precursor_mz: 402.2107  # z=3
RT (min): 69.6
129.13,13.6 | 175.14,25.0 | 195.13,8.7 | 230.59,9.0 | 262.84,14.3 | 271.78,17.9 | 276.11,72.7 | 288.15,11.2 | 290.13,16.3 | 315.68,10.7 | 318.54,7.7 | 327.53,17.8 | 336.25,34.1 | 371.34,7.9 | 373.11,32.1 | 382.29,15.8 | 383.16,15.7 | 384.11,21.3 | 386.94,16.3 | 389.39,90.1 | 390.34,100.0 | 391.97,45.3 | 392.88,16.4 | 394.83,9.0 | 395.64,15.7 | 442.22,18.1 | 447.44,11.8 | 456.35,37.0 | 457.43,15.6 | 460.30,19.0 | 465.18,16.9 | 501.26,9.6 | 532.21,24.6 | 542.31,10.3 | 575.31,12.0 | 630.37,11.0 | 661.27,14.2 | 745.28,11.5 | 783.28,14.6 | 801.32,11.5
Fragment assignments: 175.14: y1, 195.13: y3(2+), 276.11: y2, 288.15: y5(2+), 315.68: b6(2+), 371.34: y3-H2O, 373.11: b7(2+), 389.39: y3, 442.22: y4-H2O, 456.35: b9-H2O(2+), 460.30: y4, 465.18: b9(2+), 501.26: b5, 575.31: y5, 630.37: b6, 745.28: b7
Proposed sequence: KVGTDEDALTR
Confidence in the match: 0.99
Elemental formula: C49H85N15O20
Precursor error: +0.6 ppm
Matched intensity: 45%
Bonds covered: 6 of 10
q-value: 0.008
Protein: Annexin (KIW84_044884, A0A9D4XMD3)
Protein positions: 254-264
Taxon: Pisum sativum
Neutral mass: 1203.610 Da
Residues whose order the peaks leave open: K1-D5

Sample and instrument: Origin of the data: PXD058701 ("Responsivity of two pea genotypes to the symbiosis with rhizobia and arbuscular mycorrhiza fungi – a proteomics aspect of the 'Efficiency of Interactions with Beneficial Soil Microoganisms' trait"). The sample was sourced from Lathyrus oleraceus. Conditions of this sample: strain: k-3358 (low responsive); material: root; treatment: Rhizobium leguminosarum bv. viciae RCAM 1026 + arbuscular mycorrhizal fungi; time: 4 weeks growth; medium: non-sterile soil. The enzyme used for digestion was trypsin. The instrument was LTQ Orbitrap, and the fragmentation method was CID. Fragments were measured at unit resolution, so match them within 0.5 m/z.